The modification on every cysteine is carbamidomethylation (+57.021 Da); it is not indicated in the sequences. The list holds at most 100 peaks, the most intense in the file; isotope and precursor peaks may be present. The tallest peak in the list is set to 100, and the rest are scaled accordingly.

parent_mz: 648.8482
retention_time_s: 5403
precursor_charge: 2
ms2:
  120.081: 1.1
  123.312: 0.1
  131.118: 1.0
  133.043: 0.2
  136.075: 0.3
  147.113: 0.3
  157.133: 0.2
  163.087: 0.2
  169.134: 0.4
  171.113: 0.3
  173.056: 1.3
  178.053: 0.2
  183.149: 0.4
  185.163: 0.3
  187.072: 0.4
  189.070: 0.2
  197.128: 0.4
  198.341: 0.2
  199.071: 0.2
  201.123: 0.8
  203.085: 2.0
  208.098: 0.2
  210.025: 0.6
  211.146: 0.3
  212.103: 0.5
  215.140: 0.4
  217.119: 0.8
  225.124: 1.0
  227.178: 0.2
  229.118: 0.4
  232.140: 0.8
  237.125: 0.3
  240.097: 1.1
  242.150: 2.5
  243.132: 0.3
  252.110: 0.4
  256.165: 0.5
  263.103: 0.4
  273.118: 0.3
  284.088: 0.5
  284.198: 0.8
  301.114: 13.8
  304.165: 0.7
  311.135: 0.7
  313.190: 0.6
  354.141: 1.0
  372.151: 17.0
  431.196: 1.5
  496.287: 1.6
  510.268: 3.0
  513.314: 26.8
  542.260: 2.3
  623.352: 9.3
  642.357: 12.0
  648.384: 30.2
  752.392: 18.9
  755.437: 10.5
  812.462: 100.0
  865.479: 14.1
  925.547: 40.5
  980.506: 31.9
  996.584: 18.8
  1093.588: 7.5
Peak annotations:
- y2 +GR, 232.140
- y5 +PAL, 513.314
- y6 +E, 642.357
- y7 +L, 755.437
- y8 +G, 812.462
- y9 +L, 925.547
- y10 +A, 996.584
- b1 +[+43.0058]-E, 173.056
- b2 +Q, 301.114
- b3 +A, 372.151
- b5 +LG, 542.260
- y5-NH3, 496.287
- b2-NH3, 284.088
- b3-H2O, 354.141
- a2, 273.118
- LG internal, 171.113
- LE-CO internal, 215.140
- LE-H2O internal, 225.124
- ALG internal, 242.150
- LE internal, 243.132
- LGL internal, 284.198
Sequences that fit:
- [+43.0058]-EQALGLEPALGR (strong)
PTMs: carbamylation on the N-terminus
Calculated mass: 1295.6834 Da
Precursor error: -1.2 ppm
Intensity explained: 65%
Bonds covered: 8 of 11

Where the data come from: The origin of the sample is Homo sapiens. The study asks whether the tumor extracellular matrix directly educates tumor-associated macrophage phenotypes in ovarian cancer omental metastasis. Patient metastatic tissues were decellularized, and their ECM composition was profiled by ECM-focused proteomics; these profiles were grouped into ECM composition groups and related to disease score and immune cell counts. Monocytes were then cultured on the decellularized tissues. Conditions of this sample: clinical group: ovarian cancer metastasis; extract: ECM enrichment, urea solubilization, trypsin digest. Proteolysis: trypsin. Run on Q Exactive.